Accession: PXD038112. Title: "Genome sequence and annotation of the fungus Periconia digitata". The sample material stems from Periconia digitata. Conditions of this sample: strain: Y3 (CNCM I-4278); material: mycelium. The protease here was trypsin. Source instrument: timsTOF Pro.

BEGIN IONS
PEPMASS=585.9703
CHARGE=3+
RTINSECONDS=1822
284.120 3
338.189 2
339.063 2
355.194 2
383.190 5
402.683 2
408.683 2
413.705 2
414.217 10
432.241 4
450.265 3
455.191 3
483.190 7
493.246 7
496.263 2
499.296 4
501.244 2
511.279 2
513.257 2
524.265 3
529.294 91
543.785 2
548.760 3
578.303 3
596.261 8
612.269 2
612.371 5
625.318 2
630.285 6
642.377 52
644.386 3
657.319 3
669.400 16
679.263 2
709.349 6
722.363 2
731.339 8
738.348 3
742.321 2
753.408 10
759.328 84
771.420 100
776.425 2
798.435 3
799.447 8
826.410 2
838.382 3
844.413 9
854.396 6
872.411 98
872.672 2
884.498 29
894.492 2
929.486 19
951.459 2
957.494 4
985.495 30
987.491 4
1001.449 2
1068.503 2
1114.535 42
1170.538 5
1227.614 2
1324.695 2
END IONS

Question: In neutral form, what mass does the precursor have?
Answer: In daltons, 1754.889, from (m/z − 1.00728) × 3.

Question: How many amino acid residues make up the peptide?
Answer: The peptide is 15 residues long.

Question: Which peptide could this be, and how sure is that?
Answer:
#1 YIHSEELLEIPEGVK, probability 0.99

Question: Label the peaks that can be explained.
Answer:
int(PEG) 284.120
int(PEGV) 383.190
b3 414.217
y4 432.241
b8^2 493.246
y9^2 499.296
b4 501.244
y5-18 511.279
y5 529.294
b9-18^2 548.760
b5-18 612.269
b5 630.285
y6 642.377
y7-18 753.408
b6 759.328
y7 771.420
a7 844.413
b7-18 854.396
b7 872.411
y8 884.498
a8 957.494
b8 985.495
b9 1114.535
b10 1227.614

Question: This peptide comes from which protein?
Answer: Large ribosomal subunit protein uL6 alpha-beta domain-containing protein (PDIGIT_LOCUS110, A0A9W4XJ65), residues 3 to 17.

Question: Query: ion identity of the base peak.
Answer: That's y7 at m/z 771.420, in other words the last 7 residues (EIPEGVK), charge 1+.

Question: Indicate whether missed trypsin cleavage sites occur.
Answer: None.